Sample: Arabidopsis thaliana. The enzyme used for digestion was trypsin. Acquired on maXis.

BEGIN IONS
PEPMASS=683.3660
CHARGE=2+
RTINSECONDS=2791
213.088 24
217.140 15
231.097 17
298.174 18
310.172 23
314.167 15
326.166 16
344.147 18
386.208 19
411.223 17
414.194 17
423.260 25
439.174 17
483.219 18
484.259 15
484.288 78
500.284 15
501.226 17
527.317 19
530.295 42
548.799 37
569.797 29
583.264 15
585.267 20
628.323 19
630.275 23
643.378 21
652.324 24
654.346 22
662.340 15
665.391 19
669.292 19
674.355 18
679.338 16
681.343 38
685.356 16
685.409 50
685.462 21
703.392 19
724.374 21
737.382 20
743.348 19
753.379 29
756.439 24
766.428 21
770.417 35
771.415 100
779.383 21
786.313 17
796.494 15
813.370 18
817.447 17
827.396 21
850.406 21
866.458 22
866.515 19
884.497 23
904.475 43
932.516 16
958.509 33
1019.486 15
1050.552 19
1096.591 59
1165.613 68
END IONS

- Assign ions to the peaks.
  y10 1165.613
y3 423.260
y2 310.172
y6 766.428
y5 665.391
precursor-H2O++ 674.355
b5-H2O 483.219
b8-NH3 813.370
b5 501.226
b6-NH3 583.264

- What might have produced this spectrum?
  SLDGQVTEIIYK [firm, 99%]

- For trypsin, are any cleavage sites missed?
  The peptide contains none.

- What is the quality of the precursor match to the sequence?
  Calc. m/z 683.3666, error -1.0 ppm.

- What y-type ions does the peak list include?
  y2, y3, y5, y6 and y10.

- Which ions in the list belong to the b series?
  b5.